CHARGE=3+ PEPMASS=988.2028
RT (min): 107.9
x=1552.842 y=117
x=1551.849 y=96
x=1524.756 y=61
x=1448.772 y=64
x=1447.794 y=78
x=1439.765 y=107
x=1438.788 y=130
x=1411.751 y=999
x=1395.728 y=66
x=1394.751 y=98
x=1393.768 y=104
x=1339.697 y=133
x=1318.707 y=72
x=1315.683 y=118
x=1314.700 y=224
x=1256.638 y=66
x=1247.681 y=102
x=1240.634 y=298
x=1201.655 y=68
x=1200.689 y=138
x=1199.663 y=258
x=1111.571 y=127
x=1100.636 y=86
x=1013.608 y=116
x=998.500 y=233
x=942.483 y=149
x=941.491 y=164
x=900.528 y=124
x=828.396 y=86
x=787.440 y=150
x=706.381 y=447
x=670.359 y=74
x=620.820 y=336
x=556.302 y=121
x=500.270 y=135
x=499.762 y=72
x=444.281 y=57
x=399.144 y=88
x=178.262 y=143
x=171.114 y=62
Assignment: YGSLHGNVLGLEVVLPN(deam)GEIISNINALR
Reliability: 98%
Precursor mass error: -2.0 ppm | Matched intensity: 74% | Neutral mass: 2961.587 Da
Peaks accounted for: internal LG at 171.11 | b10++ at 499.76 | b11++ at 556.30 | b12++ at 620.82 | b13++ at 670.36 | y13++ at 706.38 | y7 at 787.44 | b8 at 828.40 | y8 at 900.53 | b9 at 941.49 | b10 at 998.50 | y9 at 1013.61 | b11 at 1111.57 | y11 at 1199.66 | b12 at 1240.63 | y12 at 1314.70 | b13 at 1339.70 | y13-H2O at 1393.77 | b27++ at 1394.75 | y13 at 1411.75 | b14 at 1438.79 | b15 at 1551.85 | b15 isotope at 1552.84

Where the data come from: The protease here was trypsin. Frag. method: HCD.